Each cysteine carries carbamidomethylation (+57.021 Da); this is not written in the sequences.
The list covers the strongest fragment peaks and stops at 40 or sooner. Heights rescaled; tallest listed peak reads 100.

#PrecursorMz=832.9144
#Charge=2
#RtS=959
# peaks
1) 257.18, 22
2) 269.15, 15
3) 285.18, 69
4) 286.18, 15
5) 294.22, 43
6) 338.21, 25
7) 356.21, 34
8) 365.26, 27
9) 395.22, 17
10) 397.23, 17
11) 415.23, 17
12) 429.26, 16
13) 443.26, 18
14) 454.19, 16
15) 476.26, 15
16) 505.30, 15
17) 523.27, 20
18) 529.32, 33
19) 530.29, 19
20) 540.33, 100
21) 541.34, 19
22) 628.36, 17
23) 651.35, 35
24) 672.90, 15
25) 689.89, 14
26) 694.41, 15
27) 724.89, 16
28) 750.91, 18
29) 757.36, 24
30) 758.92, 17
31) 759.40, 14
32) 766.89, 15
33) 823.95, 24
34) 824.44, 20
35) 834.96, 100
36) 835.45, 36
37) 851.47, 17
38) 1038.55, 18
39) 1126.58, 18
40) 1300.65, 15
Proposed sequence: HFAALSTNETEVAKF 99%
Calculated mass: 1663.8206 Da
Precursor mass error: -3.8 ppm
Matched intensity: 42%
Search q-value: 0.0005
Protein match: Glucose-6-phosphate isomerase (PGI1, P12709)
Position in protein: 251-265
Observed mass: 1663.814 Da
Explained peaks: 294.22 y2 | 365.26 y3 | 694.41 y6 | 1038.55 y9 | 285.18 b2 | 356.21 b3 | 540.33 b5 | 1300.65 b12 | 338.21 b3-H2O | 523.27 b5-NH3 | 257.18 a2 | 823.95 parent-H2O²⁺ | 541.34 b5 13C

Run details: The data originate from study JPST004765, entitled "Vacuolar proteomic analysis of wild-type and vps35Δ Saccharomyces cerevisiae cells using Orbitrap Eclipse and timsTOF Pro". Sampled organism(s): Saccharomyces cerevisiae. Recorded for this sample: strain: BY4741; material: isolated vacuoles; genotype: vps35 deletion; time: stationary phase. The enzyme used for digestion was trypsin. Expect fragment mass errors of up to 0.5 m/z.